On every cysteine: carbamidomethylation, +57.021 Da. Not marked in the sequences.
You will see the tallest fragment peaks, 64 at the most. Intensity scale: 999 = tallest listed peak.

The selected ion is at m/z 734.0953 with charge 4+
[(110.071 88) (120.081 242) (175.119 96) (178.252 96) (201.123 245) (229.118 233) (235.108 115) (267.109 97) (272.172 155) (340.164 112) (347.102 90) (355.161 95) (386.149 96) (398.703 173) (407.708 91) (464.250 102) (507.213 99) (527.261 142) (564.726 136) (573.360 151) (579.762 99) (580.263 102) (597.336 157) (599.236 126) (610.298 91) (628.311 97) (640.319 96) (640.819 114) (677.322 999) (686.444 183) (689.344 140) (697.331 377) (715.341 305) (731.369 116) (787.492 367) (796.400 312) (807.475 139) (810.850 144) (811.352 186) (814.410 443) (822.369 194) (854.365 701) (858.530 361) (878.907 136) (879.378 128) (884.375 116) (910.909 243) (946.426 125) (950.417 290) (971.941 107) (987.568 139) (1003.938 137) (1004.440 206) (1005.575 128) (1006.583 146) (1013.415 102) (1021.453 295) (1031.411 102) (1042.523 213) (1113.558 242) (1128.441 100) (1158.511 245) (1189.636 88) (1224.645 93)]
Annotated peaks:
677.322,y7
854.365,y17(2+)
814.410,b7
697.331,b6-H2O
796.400,b7-H2O
715.341,b6
1021.453,y11
950.417,y10
201.123,int. LS
1158.511,y12
910.909,y18(2+)
120.081,immonium F
1113.558,b10
229.118,int. LD
1042.523,b9
1004.440,y20(2+) M+1
822.369,y17-CH4SO(2+)
811.352,y16(2+) M+1
398.703,b7-H2O(2+)
810.850,y16(2+)
527.261,b4
1003.938,y20(2+)
878.907,y18-CH4SO(2+)
879.378,y9
946.426,y19(2+)
971.941,y20-CH4SO(2+)
464.250,b8(2+)
580.263,y6
579.762,y12(2+)
267.109,b2
628.311,b5
175.119,y1
610.298,b5-H2O
407.708,b7(2+)
110.071,immonium H
Candidate sequences:
* HEFLTSVLDALSTDM(ox)VHAASDPSSSSGR: confident, 99%
Mods: oxidation on M15
Molecular formula: C122H193N35O47S
Precursor mass error: +0.4 ppm
Organism: Homo sapiens
Observed mass: 2932.352 Da

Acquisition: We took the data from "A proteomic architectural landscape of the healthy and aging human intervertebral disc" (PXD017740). In terms of species, the sample is from Homo sapiens. Conditions of this sample: material: intervertebral disc; extract: 4M guanidine hydrochloride extract, tryptic peptides; fraction: high pH reversed-phase fraction 2. Proteolytic enzyme: trypsin. The peptide ions were fragmented by HCD; the mass spectrometer was Orbitrap Fusion Lumos.